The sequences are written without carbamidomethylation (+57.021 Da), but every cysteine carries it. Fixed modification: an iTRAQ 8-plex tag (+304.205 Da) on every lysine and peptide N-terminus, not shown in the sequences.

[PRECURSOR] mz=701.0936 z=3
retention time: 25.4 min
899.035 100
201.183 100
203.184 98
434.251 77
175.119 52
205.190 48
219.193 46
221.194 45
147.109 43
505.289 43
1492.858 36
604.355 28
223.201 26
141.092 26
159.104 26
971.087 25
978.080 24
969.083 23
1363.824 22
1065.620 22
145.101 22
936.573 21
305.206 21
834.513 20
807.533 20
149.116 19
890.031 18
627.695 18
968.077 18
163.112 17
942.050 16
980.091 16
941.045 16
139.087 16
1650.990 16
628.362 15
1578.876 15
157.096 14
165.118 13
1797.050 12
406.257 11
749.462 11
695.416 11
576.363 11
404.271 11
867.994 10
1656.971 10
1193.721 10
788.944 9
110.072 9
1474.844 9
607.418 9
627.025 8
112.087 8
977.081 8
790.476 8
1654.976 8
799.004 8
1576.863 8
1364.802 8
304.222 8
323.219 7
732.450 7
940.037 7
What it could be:
* EAVKEESIKR - 99%
Monoisotopic mass: 2100.2671 Da
Mass error: -3.9 ppm
Backbone bonds with an ion: 8 of 9
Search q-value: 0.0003
Observed mass: 2100.259 Da
Residues whose order the peaks leave open: S7-I8
Fragment matches:
112.09 Imm-R-NH3
175.12 y1
404.27 y4²⁺
406.26 a1
434.25 b1
505.29 b2
576.36 a3
604.36 b3
607.42 y2
695.42 prec-NH3³⁺
732.45 internal-AVKE
749.46 y7²⁺
790.48 y8-NH3²⁺
799.00 y8²⁺
807.53 y4
834.51 y9²⁺
936.57 y5
1065.62 y6
1650.99 y9-NH3

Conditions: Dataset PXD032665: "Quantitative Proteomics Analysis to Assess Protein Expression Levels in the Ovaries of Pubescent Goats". The origin of the sample is Capra hircus. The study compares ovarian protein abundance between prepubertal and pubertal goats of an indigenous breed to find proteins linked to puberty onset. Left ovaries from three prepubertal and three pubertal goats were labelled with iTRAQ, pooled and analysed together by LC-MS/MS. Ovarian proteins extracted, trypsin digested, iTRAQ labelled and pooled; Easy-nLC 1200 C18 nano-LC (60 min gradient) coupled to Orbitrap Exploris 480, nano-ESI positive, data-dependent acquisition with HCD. Sample details: strain: Anhui white goat; material: ovary; itraq mix: prepubertal and pubertal ovaries. The sample was digested using trypsin.